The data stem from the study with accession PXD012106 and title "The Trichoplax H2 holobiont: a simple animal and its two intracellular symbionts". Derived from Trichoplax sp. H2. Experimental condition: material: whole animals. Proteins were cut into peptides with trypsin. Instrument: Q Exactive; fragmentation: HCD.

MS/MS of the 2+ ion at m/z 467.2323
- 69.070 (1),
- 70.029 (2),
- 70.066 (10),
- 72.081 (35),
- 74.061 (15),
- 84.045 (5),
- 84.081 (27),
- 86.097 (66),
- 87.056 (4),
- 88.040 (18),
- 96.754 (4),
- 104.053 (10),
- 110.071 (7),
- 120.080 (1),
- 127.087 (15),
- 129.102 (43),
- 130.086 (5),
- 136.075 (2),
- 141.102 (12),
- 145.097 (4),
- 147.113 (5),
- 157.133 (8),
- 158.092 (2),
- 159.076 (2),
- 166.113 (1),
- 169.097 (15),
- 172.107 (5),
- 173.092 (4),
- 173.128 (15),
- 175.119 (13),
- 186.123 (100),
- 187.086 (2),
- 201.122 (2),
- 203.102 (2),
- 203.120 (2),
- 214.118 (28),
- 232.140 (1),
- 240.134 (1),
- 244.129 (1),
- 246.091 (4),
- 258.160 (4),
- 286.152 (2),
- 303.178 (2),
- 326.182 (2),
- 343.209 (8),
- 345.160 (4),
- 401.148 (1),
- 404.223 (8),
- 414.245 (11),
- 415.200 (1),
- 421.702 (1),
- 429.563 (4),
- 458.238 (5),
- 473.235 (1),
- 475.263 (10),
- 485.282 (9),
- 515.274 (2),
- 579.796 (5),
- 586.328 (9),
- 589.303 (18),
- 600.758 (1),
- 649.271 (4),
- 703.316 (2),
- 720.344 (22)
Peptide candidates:
1. NVMNATAGR | 99%
Chemical formula: C36H64N14O13S; Monoisotopic mass: 932.4498 Da; Intensity explained: 46%; Neutral mass: 932.450 Da; Order not fixed by the main ion series: N1-V2
Peak identities:
y(1) 175.12
y(2) 232.14
y(3) 303.18
y(4) 404.22
y(5) 475.26
y(6) 589.30
y(7) 720.34
b(2) 214.12
b(3) 345.16
y(1)-17 158.09
y(3)-17 286.15
y(5)-17 458.24
y(7)-17 703.32
a(1) 87.06
a(2) 186.12
AT-28 internal 145.10
AT internal 173.09
ATA internal 244.13
MN internal 246.09
immonium V 72.08
immonium T 74.06
immonium M 104.05
Likely also present: TEKSEAGITAAPAR, 3+, precursor 467.92. Ions: y(3) 343.21, y(4) 414.25, y(5) 485.28, y(6) 586.33